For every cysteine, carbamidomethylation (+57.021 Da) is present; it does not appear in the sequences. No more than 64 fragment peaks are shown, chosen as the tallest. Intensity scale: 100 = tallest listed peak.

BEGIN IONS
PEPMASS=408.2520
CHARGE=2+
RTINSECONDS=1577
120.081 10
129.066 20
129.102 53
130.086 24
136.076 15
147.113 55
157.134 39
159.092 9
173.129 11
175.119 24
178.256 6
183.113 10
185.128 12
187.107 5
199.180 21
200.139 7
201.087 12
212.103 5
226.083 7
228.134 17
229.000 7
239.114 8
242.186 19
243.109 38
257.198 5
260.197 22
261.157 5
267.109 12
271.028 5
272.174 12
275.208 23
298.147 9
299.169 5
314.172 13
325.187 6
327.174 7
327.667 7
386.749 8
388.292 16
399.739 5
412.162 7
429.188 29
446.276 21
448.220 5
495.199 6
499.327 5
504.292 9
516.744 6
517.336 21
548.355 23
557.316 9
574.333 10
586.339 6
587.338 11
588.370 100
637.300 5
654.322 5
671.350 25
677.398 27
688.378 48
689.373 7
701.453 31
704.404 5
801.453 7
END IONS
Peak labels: 147.113 -> y1 +K; 275.208 -> y2 +K; 388.292 -> y3 +I; 517.336 -> y4 +E; 588.370 -> y5 +A; 701.453 -> y6 +I; 228.134 -> b2 +[Carbamyl]-AI; 299.169 -> b3 +A; 129.102 -> y1-H2O; 130.086 -> y1-NH3; 257.198 -> y2-H2O; 499.327 -> y4-H2O; 200.139 -> a2; 399.739 -> precursor-NH3²⁺; 314.172 -> int. IAE
Proposed sequence: [Carbamyl]-AIAEIKK
Estimated probability: 75%
Also possible: NLAELKK - 10%; none of these - 15%

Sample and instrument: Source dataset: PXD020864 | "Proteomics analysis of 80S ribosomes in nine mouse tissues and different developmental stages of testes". The sample is from Mus musculus. The sample: material: kidney; time: adult; extract: 80S ribosome (monosome) proteins. Enzyme: trypsin. Acquired on Orbitrap Fusion Lumos with HCD.